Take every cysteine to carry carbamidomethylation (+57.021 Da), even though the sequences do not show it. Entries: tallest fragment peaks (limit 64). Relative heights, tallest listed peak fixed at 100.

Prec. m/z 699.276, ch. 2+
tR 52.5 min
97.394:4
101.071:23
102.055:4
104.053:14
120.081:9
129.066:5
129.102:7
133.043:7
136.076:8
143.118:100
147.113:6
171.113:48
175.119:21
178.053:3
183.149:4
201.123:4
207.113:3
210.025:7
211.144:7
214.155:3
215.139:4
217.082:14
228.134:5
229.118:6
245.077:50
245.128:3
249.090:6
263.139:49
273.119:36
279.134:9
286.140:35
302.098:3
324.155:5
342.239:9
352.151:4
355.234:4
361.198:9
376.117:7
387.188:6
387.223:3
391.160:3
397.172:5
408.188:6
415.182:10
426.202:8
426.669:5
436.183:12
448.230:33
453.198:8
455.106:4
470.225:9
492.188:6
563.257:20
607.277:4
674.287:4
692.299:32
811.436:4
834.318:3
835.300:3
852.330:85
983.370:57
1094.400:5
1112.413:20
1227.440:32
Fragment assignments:
175.119: y1 +R
361.198: y2 +W
448.230: y3 +S
563.257: y4 +D
692.299: y5 +E
852.330: y6 +C
426.669: y6++
983.370: y7 +M
492.188: y7++
1112.413: y8 +E
1227.440: y9 +D
171.113: b2 +GL
286.140: b3 +D
415.182: b4 +E
835.300: b7 +MCE
674.287: y5-H2O
834.318: y6-H2O
1094.400: y8-H2O
397.172: b4-H2O
143.118: a2
387.188: a4
201.123: int. LD-CO
217.082: int. DE-CO
229.118: int. LD
245.077: int. DE
376.117: int. DEM
102.055: E immonium
104.053: M immonium
133.043: C(cam) immonium
First choice: GLDEMCEDSWR, confident
Modifications: only the fixed ones; Monoisotopic mass: 1396.5388 Da; Share of listed intensity explained: 69%; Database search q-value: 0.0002; Observed mass: 1396.537 Da; Stretches of unproven order: G1-L2

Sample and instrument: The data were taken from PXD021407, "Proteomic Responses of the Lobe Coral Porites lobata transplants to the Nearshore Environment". The sample under study is from Porites lobata. Sample details: material: coral fragment; extract: host S9 post-mitochondrial protein fraction, tryptic digest. The peptides result from digestion with trypsin. Instrument and fragmentation method: Q Exactive, HCD.